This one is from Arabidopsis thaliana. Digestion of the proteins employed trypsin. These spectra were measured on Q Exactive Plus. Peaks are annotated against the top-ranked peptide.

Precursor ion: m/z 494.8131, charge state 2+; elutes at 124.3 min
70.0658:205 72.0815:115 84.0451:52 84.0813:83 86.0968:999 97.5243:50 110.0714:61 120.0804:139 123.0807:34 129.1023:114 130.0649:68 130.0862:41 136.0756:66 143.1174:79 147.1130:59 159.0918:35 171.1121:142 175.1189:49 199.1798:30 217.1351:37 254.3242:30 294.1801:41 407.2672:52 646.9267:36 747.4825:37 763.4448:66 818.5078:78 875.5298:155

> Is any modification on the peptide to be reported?
No, there is none to report.

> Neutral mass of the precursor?
987.612 Da, from (m/z − 1.00728) × 2.

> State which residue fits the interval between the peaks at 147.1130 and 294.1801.
The spacing comes out at 147.0671. That corresponds to phenylalanine (F), residue mass 147.0684.

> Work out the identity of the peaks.
y1 +K (147.11), y2 +F (294.18), y3 +L (407.27), y6 +LNL (747.48), y7 +A (818.51), y8 +G (875.53), b2 +IG (171.11), y1-H2O (129.10), y1-NH3 (130.09), a2 (143.12), imm K-NH3 (84.08), imm L/I (86.10), imm F (120.08)

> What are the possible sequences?
IGALNLLFK (confidence 99%)

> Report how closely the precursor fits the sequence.
Since the calculated m/z is 494.8131, the error works out to -0.1 ppm.